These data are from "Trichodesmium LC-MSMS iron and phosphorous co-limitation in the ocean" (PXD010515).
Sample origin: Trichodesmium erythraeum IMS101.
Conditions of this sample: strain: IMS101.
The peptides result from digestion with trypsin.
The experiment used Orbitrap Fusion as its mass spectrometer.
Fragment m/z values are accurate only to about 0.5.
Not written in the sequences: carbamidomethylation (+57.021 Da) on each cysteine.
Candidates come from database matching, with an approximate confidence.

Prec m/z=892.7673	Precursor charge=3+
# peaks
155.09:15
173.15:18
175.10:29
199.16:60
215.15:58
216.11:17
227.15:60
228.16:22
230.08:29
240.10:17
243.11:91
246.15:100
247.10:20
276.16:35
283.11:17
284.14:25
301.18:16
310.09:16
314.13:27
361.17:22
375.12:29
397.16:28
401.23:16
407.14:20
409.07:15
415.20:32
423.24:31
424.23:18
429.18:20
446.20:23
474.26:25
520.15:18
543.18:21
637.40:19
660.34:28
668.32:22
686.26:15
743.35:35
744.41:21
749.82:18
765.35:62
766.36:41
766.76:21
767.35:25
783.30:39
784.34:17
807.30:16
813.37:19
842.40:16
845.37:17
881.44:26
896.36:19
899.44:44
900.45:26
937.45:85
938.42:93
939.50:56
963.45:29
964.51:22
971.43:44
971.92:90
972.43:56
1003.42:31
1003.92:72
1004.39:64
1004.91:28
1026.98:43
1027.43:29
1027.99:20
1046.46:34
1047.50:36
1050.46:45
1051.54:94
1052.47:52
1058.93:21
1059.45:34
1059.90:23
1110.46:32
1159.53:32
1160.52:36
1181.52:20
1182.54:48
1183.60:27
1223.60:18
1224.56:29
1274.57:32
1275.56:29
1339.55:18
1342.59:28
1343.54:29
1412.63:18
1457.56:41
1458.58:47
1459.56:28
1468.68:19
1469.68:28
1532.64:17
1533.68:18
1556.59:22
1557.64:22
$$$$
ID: LEATQQPGYGVGHDLFGVM(ox)WLDAR (prob. 0.99)
PTMs: oxidation on M19; Molecular formula: C120H178N32O36S; Share of listed intensity explained: 24%; Protein's organism: Trichodesmium erythraeum; Residues whose order the peaks leave open: L1-E2, P7-Y9, G10-V11, G12-D14, G17-V18
Fragment assignments: 175.10 y1; 215.15 a2; 243.11 b2; 246.15 y2; 314.13 b3; 361.17 y3; 397.16 b4-H2O; 415.20 b4; 474.26 y4; 543.18 b5; 660.34 y5; 766.76 y13++; 807.30 y6; 845.37 y15++; 963.45 y8; 964.51 y8 isotope; 1003.92 y18++; 1027.43 b10-H2O; 1110.46 y9; 1182.54 y21++; 1223.60 y10; 1532.64 y13; 1533.68 y13 isotope